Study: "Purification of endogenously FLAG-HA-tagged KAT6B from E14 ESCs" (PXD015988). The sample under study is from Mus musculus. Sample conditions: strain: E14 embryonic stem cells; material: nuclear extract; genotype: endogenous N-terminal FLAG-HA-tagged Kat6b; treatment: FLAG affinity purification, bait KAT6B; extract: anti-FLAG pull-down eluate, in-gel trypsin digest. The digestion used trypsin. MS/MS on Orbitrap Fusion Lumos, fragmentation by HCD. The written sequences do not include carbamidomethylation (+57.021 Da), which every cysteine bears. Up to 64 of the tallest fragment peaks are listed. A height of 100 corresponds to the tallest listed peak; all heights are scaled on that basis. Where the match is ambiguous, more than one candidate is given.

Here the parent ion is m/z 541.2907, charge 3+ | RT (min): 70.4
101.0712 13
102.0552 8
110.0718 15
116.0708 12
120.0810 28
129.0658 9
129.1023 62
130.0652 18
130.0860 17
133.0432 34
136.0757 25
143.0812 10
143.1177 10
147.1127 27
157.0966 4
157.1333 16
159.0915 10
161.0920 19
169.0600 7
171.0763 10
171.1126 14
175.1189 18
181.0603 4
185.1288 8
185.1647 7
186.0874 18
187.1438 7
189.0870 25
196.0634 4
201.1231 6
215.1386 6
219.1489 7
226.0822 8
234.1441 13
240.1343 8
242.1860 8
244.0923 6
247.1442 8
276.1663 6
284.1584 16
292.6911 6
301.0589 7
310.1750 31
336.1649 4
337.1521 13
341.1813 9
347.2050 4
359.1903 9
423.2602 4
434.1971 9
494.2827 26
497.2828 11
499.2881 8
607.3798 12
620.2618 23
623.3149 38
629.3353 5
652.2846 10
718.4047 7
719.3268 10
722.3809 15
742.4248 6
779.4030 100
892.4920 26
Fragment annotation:
ion	m/z
immonium Q	101.0712
immonium E	102.0552
y1-18	129.1023
y1-17	130.0860
immonium C(cam)	133.0432
immonium Y	136.0757
y1	147.1127
b2	242.1860
y2	310.1750
y3	423.2602
b4	499.2881
y5	607.3798
First choice: LKQELCDQIAIYK
Chance of being right: 90%
PTMs: only the fixed ones | Monoisotopic mass: 1620.8545 Da | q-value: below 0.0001